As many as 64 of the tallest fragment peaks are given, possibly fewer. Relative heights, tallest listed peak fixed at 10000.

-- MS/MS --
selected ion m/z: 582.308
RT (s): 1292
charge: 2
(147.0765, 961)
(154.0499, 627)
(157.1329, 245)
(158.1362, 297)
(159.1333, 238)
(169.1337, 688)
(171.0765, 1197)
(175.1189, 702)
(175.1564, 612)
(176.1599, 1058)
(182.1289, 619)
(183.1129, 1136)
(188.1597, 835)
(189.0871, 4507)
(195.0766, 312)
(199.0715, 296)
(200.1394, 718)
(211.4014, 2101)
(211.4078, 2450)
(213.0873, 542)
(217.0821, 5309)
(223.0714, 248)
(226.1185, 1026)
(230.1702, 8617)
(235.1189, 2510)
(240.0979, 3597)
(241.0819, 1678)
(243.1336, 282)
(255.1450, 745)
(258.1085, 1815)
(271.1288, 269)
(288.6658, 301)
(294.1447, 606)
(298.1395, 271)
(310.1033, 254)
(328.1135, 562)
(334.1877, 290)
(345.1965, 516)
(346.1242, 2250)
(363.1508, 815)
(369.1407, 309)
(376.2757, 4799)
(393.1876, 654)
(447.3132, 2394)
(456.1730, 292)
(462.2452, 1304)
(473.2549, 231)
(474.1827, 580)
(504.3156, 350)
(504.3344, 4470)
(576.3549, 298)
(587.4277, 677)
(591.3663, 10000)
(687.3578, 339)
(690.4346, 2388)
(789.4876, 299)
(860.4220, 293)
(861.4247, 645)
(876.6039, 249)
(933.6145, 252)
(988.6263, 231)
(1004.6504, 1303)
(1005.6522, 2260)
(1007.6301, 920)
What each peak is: 376.2757 y1 +K(+229.16); 447.3132 y2 +A; 504.3344 y3 +G; 591.3663 y4 +S; 690.4346 y5 +V; 217.0821 b2 +SE; 346.1242 b3 +E; 474.1827 b4 +Q; 199.0715 b2-H2O; 328.1135 b3-H2O; 456.1730 b4-H2O; 189.0871 a2; 240.0979 internal EQ-H2O; 258.1085 internal EQ; 230.1702 whole tag
Call: SEEQVSGAK(+229.16)
How sure: confident
Other possibilities: none close
Mods: a TMT 6/10/11-plex tag on K9
Formula: C45[13C]4H83N12[15N]O19
Explained intensity: 59%
Bonds covered: 7 of 8
Residues whose order the peaks leave open: S1-E2

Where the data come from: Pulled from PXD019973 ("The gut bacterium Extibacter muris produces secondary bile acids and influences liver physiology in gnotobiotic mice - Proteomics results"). The biological source of the sample is Mus musculus. Experimental condition: material: liver. Protease: trypsin. The experiment used Q Exactive HF as its mass spectrometer.